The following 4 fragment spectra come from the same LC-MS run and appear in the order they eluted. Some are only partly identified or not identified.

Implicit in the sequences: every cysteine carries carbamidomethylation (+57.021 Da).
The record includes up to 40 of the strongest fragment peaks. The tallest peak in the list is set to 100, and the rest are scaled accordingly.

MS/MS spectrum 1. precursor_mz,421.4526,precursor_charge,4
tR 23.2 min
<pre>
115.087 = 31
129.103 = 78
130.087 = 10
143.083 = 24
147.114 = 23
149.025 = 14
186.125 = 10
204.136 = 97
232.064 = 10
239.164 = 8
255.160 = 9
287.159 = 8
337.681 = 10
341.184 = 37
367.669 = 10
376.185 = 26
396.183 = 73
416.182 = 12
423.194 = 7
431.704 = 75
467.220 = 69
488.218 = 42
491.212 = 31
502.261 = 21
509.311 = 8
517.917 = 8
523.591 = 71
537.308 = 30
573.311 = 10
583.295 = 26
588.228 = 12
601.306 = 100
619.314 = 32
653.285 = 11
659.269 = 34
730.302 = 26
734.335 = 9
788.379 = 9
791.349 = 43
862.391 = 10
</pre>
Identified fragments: 115.087 is internal-AA-CO, 129.103 is y1-H2O, 130.087 is y1-NH3, 143.083 is internal-AA, 147.114 is y1, 186.125 is y2-H2O, 204.136 is y2, 341.184 is b3-H2O, 367.669 is y7++, 376.185 is y4, 396.183 is y8++, 416.182 is internal-GDKD, 423.194 is y9-NH3++, 431.704 is y9++, 467.220 is y10++, 488.218 is b4-H2O, 491.212 is y5, 601.306 is b5-H2O, 619.314 is b5, 734.335 is y7, 791.349 is y8, 862.391 is y9
Call: ETKM(ox)LMAAGDKDGDGK
Certainty: fair
Could also be: ETKMLM(ox)AAGDKDGDGK - speculative
The fragments leave the site open.

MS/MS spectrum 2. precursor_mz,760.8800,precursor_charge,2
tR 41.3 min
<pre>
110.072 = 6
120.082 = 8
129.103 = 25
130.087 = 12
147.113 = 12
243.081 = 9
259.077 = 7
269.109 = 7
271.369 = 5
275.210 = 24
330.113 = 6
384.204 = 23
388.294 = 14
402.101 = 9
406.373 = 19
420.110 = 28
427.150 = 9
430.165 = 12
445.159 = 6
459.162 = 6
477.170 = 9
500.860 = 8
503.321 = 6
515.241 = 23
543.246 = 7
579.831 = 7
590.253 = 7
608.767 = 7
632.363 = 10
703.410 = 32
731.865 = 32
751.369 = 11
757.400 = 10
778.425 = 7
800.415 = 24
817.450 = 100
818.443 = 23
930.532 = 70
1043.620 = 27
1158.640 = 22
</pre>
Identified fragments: 129.103 is y1-H2O, 130.087 is y1-NH3, 147.113 is y1, 275.210 is y2, 388.294 is y3, 503.321 is y4, 579.831 is y10++, 632.363 is y5, 703.410 is y6, 800.415 is y7-NH3, 817.450 is y7, 930.532 is y8, 1043.620 is y9, 1158.640 is y10
Call: (carb)-SMTDLLNAEDIKK
Certainty: good
Could also be: -

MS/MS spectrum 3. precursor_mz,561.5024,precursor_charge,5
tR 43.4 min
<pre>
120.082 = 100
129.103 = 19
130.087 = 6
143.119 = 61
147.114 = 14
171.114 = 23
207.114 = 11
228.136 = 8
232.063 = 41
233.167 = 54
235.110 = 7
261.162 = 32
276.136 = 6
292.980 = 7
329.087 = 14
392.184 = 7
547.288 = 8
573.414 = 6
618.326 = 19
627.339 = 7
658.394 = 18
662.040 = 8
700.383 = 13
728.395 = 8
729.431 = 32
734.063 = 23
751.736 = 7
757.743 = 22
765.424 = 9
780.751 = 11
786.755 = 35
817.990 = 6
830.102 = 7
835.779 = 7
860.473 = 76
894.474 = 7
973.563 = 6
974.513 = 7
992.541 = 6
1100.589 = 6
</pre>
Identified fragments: 120.082 is imm(F), 129.103 is y1-H2O, 130.087 is y1-NH3, 143.119 is a2, 147.114 is y1, 171.114 is b2, 207.114 is internal-FS-CO, 228.136 is b3, 235.110 is internal-FS, 276.136 is internal-FQ, 573.414 is y5, 662.040 is y16+++, 700.383 is y17+++, 734.063 is y18+++, 757.743 is y19+++, 786.755 is y20+++, 817.990 is y13++, 835.779 is y21+++, 1100.589 is y18++
Call: AVGAFSATDSFDHKKFFQM(ox)VGLKKK
Certainty: good
Could also be: -

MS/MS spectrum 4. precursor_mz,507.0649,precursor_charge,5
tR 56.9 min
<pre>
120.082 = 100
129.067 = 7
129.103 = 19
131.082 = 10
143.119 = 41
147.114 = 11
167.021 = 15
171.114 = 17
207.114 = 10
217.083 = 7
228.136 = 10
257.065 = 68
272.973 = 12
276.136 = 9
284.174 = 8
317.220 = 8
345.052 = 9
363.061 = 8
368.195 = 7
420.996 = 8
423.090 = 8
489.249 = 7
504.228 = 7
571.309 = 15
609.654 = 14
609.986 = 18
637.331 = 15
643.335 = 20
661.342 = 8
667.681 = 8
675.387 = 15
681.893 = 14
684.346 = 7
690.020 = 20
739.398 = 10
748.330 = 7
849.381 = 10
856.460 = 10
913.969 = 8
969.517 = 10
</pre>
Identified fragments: 120.082 is imm(F), 129.067 is internal-GA, 129.103 is y1-H2O, 143.119 is a2, 147.114 is y1, 171.114 is b2, 217.083 is internal-TD, 228.136 is b3, 276.136 is internal-FQ, 317.220 is y3, 571.309 is y14+++, 609.654 is y15+++, 609.986 is y15+++ iso1, 643.335 is y16+++, 675.387 is y6, 681.893 is y11++, 739.398 is y12++, 856.460 is y14++, 913.969 is y15++, 969.517 is y8
Call: AVGAFSATDSFDHKKFFQMVGLK
Certainty: firm
Could also be: -

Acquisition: Taxon: Homo sapiens. Cleavage enzyme: trypsin. The data were collected using HCD fragmentation.